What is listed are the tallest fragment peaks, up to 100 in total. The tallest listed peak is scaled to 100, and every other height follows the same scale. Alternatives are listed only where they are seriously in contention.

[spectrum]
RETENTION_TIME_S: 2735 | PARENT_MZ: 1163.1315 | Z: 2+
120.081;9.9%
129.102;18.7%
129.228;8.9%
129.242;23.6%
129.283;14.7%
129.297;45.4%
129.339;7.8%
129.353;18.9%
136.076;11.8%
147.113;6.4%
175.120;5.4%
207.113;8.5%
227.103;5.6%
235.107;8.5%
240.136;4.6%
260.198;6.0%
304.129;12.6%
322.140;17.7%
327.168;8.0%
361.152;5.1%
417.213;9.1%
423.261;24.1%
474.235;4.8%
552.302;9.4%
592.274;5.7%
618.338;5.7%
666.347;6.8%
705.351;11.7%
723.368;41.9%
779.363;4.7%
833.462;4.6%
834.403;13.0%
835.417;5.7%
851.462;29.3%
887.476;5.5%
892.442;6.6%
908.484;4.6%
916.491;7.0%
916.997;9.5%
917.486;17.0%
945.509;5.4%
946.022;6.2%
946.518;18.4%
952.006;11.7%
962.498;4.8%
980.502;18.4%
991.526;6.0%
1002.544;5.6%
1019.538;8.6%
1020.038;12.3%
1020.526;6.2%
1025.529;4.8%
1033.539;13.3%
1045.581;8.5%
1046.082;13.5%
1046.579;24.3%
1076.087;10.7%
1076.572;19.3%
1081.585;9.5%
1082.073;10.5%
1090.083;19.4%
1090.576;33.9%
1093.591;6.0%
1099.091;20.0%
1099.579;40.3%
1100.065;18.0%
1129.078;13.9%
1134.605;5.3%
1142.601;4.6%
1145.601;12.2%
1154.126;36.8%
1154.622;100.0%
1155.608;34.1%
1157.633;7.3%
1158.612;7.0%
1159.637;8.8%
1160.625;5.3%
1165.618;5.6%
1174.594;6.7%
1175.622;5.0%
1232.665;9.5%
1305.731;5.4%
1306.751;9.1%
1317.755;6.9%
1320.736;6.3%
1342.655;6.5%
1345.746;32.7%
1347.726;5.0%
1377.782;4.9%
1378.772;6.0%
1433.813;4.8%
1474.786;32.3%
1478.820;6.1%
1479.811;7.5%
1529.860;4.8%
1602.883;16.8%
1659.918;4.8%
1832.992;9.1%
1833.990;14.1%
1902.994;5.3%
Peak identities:
147.113 y1 +K
260.198 y2 +L
423.261 y3 +Y
552.302 y4 +E
666.347 y5 +N
723.368 y6 +G
851.462 y7 +K
980.502 y8 +E
1093.591 y9 +I
1320.736 y11 +RA
1433.813 y12 +L
946.022 y16(2+)
1002.544 y17(2+) +I
1046.082 y18(2+) +S
1081.585 y19(2+) +A
235.107 b2 +YA
322.140 b3 +S
779.363 b7
892.442 b8 +I
1232.665 b11 +LRA
1345.746 b12 +I
1474.786 b13 +E
1602.883 b14 +K
1659.918 b15 +G
887.476 b16(2+) +N
1902.994 b17 +E
952.006 b17(2+)
1033.539 b18(2+) +Y
1090.083 b19(2+) +L
129.102 y1-18
705.351 y6-18
833.462 y7-18
962.498 y8-18
1076.572 y9-17
1529.860 y13-17
304.129 b3-18
417.213 b4-18
207.113 a2
1317.755 a12
1154.126 parent-18(2+)
1154.622 parent-17(2+)
136.076 Imm-Y
1046.579 y18(2+) M+1
1090.576 b19(2+) M+1
Best candidate: YASISQEILRAIEKGNEYLK
Reliability: 99%
Modified residues: none
Formula: C104H169N27O33
Error: +4.7 ppm
Bond coverage: 16 of 19
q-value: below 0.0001
Source protein: Cycloartenol synthase-like protein (Amuc_0525, B2UNZ3)
Location: 36-55
Species: Akkermansia muciniphila
Neutral mass: 2324.248 Da

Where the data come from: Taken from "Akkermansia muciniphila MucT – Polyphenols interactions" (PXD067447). The analysed material came from Akkermansia muciniphila ATCC BAA-835. Sample conditions: strain: MucT (ATCC BAA-835); material: cells; medium: basal medium; treatment: vehicle control; time: 21 h. Protease for the digest: trypsin. Tandem mass spectra were obtained on Orbitrap Exploris 480 by means of HCD fragmentation.